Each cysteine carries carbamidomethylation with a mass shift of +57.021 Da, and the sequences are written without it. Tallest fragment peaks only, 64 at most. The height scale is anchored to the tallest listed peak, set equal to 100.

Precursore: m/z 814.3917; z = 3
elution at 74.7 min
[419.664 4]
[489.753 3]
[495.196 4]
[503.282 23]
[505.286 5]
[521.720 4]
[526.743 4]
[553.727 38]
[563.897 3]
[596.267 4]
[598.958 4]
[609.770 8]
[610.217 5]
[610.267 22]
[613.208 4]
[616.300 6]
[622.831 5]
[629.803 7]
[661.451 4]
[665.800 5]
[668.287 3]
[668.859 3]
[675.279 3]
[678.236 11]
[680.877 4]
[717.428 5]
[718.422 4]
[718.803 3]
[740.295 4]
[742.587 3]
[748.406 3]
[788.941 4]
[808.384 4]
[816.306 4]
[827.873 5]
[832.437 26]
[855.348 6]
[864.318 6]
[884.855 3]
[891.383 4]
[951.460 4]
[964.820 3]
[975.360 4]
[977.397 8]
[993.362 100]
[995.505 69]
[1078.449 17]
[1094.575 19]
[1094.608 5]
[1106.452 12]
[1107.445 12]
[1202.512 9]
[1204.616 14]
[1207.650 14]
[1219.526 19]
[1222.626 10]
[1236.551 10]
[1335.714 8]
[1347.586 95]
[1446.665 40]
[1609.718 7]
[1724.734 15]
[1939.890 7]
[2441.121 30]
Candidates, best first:
  HDHQCWEILQVYDLTPTTGK (prob. 99%)
Elemental formula: C108H161N29O34S
Monoisotopic mass: 2440.1481 Da
Matched intensity: 71%
Bonds covered: 10 of 19
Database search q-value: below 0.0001
Neutral mass: 2440.153 Da
Stretches of unproven order: H1-C5, L14-T15, P16-K20
Interpreted peaks: 503.282 y5; 553.727 b8++; 610.267 b9++; 678.236 b5; 808.384 parent-H2O+++; 832.437 y8; 864.318 b6; 975.360 b7-H2O; 993.362 b7; 995.505 y9; 1078.449 a8; 1094.575 y10; 1106.452 b8; 1202.512 b9-NH3; 1204.616 y11-H2O; 1219.526 b9; 1222.626 y11; 1335.714 y12; 1347.586 b10; 1446.665 b11; 1609.718 b12; 1724.734 b13

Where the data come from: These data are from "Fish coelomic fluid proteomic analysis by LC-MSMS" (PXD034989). Digestion enzyme: trypsin. Mass spectrometer used: timsTOF Pro.